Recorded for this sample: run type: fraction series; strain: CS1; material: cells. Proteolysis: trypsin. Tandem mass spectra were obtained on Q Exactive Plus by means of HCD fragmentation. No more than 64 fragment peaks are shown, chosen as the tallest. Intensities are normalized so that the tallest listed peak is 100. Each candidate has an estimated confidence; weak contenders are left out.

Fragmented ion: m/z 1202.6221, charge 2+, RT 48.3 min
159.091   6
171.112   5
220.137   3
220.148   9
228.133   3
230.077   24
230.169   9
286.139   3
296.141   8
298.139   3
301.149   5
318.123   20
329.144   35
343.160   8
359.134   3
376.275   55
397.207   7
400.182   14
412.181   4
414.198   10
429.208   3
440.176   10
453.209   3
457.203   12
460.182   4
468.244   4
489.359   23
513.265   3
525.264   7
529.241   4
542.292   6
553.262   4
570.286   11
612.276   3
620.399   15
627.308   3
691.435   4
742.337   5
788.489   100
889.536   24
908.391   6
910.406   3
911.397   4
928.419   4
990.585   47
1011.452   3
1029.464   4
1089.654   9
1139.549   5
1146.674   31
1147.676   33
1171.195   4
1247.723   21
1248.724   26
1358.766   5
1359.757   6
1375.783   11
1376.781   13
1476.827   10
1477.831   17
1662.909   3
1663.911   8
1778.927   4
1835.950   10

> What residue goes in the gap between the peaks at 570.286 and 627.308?
Spacing 57.022 -> glycine (G), residue mass 57.021.

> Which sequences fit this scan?
- NDVAGLGDWTQTGVTTPAMLK(tmt), firm, 99%

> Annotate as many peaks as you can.
y5	788.49
y1	376.28
y7	990.59
b3	329.14
y9 isotope	1147.68
y9	1146.67
y10 isotope	1248.72
b2	230.08
y6	889.54
y2	489.36
y10	1247.72
y12 isotope	1477.83
y3	620.40
b4	400.18
y11 isotope	1376.78
b5	457.20
y11	1375.78
b6	570.29
y12	1476.83
b5-NH3	440.18
y8	1089.65
cleaved tag	230.17
internal DVAG	343.16
immonium W	159.09
a6	542.29
b8	742.34
a3	301.15
internal VA	171.11
internal GDWT	460.18
b6-NH3	553.26
y4	691.44
b10	1029.46
b9	928.42
internal DVA	286.14
internal VAG	228.13
b9-H2O	910.41
internal GDW	359.13
b10-H2O	1011.45
a5	429.21
b7	627.31
y13	1662.91

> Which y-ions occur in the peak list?
y1, y2, y3, y4, y5, y6, y7, y8, y9, y10, y11, y12 and y13.

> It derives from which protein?
Glycine/betaine ABC transporter substrate-binding protein (E8L03_12620, A0ABX6NI35), residues 159 to 179 (shared; other genes: 1).